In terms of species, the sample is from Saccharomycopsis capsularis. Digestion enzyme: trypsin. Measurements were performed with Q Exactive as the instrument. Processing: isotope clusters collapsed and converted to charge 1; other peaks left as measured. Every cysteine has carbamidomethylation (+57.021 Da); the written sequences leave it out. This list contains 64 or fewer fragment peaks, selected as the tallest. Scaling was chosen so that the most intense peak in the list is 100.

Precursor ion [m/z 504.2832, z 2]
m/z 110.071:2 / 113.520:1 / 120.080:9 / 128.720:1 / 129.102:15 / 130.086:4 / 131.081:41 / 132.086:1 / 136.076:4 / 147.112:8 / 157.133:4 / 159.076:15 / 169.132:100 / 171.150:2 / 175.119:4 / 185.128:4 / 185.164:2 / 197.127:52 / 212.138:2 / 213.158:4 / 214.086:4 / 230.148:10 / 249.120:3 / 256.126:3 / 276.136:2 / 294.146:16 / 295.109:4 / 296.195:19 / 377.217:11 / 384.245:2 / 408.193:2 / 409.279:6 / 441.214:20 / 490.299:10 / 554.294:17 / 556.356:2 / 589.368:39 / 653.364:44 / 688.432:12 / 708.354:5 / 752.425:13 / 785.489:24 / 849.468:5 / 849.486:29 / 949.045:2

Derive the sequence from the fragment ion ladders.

Precursor (2+) at m/z 504.2832: neutral mass 1006.552 Da.

y ladder (C-terminus first), start = water + proton (19.018):
y1 147.112: +128.094 = K
y2 294.146: +147.034 = M(+15.99)
y3 441.214: +147.068 = F
y4 554.294: +113.080 = L/I
y5 653.364: +99.070 = V
y6 752.425: +99.061 = V
y7 849.486: +97.061 = P
Final y -> MH+: 158.07 = a gap that could be A + S, or G + T

The b series goes from the N-terminus, and its starting value is a proton (1.007):
b2 159.076: +158.069 = a gap that could be A + S, or G + T
b3 256.126: +97.050 = P

Reading, N- to C-terminus: [158.069]PVVLFM[Oxidation]K (unresolved stretches are given as masses). I and L are not distinguished.

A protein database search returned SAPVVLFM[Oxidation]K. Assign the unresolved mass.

Gap 158.069 -> SA (158.069)
Its calculated mass is 1006.552 Da, and the precursor gives 1006.552.

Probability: 0.99
Ions assigned: {"653.364": "y5", "131.081": "a2", "589.368": "y5-CH4SO", "849.486": "y7", "785.489": "y7-CH4SO", "441.214": "y3", "296.195": "int(PVV)", "554.294": "y4", "294.146": "y2", "129.102": "y1-H2O", "159.076": "b2", "752.425": "y6", "688.432": "y6-CH4SO", "377.217": "y3-CH4SO", "230.148": "y2-CH4SO", "490.299": "y4-CH4SO", "120.080": "imm. F", "147.112": "y1", "409.279": "int(PVVL)", "130.086": "y1-NH3", "256.126": "b3", "408.193": "int(LFM[Oxidation])", "276.136": "y2-H2O", "132.086": "a2 isotope"}